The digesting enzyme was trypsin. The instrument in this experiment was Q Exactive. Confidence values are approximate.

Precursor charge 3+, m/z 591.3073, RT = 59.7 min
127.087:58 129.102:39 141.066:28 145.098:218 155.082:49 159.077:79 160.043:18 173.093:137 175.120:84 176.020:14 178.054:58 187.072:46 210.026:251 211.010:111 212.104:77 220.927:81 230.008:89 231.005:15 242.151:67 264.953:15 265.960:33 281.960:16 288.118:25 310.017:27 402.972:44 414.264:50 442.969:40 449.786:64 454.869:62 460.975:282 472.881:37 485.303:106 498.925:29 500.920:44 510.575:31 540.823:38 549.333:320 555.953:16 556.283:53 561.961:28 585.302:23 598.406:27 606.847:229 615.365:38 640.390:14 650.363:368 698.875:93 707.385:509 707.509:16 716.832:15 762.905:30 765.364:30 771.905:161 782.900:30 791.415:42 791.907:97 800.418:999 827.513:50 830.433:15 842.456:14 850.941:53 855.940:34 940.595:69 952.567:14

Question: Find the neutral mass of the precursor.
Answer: 1770.900 Da, found by subtracting 1.00728 from the m/z and multiplying the difference by 3.

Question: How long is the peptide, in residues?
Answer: 17 residues.

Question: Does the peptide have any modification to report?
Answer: Negative.

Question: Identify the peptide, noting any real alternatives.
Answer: ATGENSDQAAGINIVRR (very high)

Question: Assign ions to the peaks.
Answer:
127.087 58 unassigned
129.102 39 unassigned
141.066 28 internal TG-H2O
145.098 218 a2
155.082 49 b2-H2O
159.077 79 internal TG
160.043 18 unassigned
173.093 137 b2
175.120 84 y1
176.020 14 unassigned
178.054 58 unassigned
187.072 46 internal GE
210.026 251 unassigned
211.010 111 unassigned
212.104 77 b3-H2O
220.927 81 unassigned
230.008 89 unassigned
231.005 15 unassigned
242.151 67 internal AGI
264.953 15 unassigned
265.960 33 unassigned
281.960 16 unassigned
288.118 25 internal TGE
310.017 27 unassigned
402.972 44 unassigned
414.264 50 y7 2+
442.969 40 unassigned
449.786 64 y8 2+
454.869 62 unassigned
460.975 282 unassigned
472.881 37 unassigned
485.303 106 y9 2+
498.925 29 unassigned
500.920 44 unassigned
510.575 31 unassigned
540.823 38 y10-NH3 2+
549.333 320 y10 2+
555.953 16 unassigned
556.283 53 unassigned
561.961 28 unassigned
585.302 23 p-H2O 3+
598.406 27 unassigned
606.847 229 y11 2+
615.365 38 unassigned
640.390 14 y5-NH3
650.363 368 y12 2+
698.875 93 y13-NH3 2+
707.385 509 y13 2+
707.509 16 unassigned
716.832 15 unassigned
762.905 30 y14-H2O 2+
765.364 30 unassigned
771.905 161 y14 2+
782.900 30 unassigned
791.415 42 y15-H2O 2+
791.907 97 y15-NH3 2+
800.418 999 y15 2+
827.513 50 unassigned
830.433 15 unassigned
842.456 14 unassigned
850.941 53 y16 2+
855.940 34 unassigned
940.595 69 unassigned
952.567 14 y9-NH3

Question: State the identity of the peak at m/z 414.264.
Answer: The identity of the m/z 414.264 peak is y7 2+: the last 7 residues (GINIVRR), charge 2+.